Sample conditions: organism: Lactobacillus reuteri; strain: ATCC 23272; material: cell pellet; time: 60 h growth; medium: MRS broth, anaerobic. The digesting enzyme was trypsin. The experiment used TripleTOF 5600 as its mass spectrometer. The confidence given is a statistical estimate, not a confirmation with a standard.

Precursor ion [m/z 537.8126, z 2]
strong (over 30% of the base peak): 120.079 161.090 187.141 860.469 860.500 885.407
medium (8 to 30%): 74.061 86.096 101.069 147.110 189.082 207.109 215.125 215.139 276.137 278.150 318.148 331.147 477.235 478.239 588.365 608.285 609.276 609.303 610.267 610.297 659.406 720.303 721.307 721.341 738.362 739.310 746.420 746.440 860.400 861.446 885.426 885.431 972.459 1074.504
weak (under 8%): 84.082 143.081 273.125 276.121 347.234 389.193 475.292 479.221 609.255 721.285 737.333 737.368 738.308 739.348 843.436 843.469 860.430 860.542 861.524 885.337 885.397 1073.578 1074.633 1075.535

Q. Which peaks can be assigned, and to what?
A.
147.110  y1
347.234  y3
475.292  y4
588.365  y5
659.406  y6
746.440  y7
860.469  y8
215.139  b2
843.469  y8-NH3
74.061  a1
187.141  a2
84.082  immonium K-NH3
86.096  immonium L/I
101.069  immonium Q

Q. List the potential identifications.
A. TINSALQLSK (confidence 0.99)

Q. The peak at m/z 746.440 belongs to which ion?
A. Ion y7 is the peak at m/z 746.440: the last 7 residues (SALQLSK), charge 1+.

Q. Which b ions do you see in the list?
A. b2.

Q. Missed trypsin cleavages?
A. No site was missed.